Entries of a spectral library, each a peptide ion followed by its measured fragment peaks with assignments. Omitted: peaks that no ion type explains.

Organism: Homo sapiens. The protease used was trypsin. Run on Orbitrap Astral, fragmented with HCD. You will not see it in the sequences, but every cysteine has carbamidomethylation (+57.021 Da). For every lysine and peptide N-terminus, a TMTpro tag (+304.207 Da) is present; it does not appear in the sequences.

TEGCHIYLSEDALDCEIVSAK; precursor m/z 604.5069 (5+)
445.210 999 b5 2+
451.318 883 y1
609.390 706 y3
583.283 629 b7 2+
639.826 580 b8 2+
841.401 542 b12 2+ M+1
501.757 500 b6 2+
522.356 477 y2
805.373 422 b11 2+
840.900 361 b12 2+
708.458 321 y4
110.071 298 imm(H)
683.340 260 b9 2+
954.955 250 b14 2+
1165.558 228 b7
674.337 228 b9-H2O 2+
305.203 186 y3 2+
889.422 182 b5
752.354 167 b4
276.064 134 int DC
738.853 113 b10-H2O 2+
290.079 111 int CE
747.871 108 b10 2+
796.380 107 b11-H2O 2+
1099.483 94 b16 2+
405.105 93 int DCE
897.443 92 b13 2+
261.680 88 y2 2+
Estimated confidence: 0.99

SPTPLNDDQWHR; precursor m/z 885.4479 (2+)
392.246 999 b1
364.255 989 a1
741.340 787 y5
626.314 722 y4
1378.657 690 y11
312.176 453 y2
590.349 279 b3
632.301 269 y10-H2O 2+
609.296 249 y4-NH3
175.117 248 y1
159.093 245 imm(W)
305.215 241 tag ion
1163.515 193 y9-NH3
Estimated confidence: 0.99